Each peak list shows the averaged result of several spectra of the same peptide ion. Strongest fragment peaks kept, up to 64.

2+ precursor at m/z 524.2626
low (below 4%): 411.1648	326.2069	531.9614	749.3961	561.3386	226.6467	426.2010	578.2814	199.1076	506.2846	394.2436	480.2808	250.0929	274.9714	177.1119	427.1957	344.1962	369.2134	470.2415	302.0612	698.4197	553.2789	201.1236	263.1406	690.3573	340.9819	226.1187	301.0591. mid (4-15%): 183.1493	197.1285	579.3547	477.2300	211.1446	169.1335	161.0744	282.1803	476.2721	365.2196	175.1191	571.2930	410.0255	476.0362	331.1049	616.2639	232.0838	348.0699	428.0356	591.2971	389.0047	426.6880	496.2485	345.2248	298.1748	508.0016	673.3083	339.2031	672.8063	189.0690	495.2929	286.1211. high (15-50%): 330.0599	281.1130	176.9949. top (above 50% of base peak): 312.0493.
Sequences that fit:
1. GMPIATPVFD	99%
Mods: none; Elemental formula: C48H74N10O14S; Calculated mass: 1046.5107 Da; Backbone bonds with an ion: 5 of 9
Matched peaks: 281.1130: y2 | 477.2300: y4 | 161.0744: a2 | 571.2930: b6 | 189.0690: b2 | 286.1211: b3 | 749.3961: b8-18 | 578.2814: y5 | 470.2415: b5 | 553.2789: b6-18

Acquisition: This sample is of Escherichia coli origin. The peptide ions were fragmented by HCD.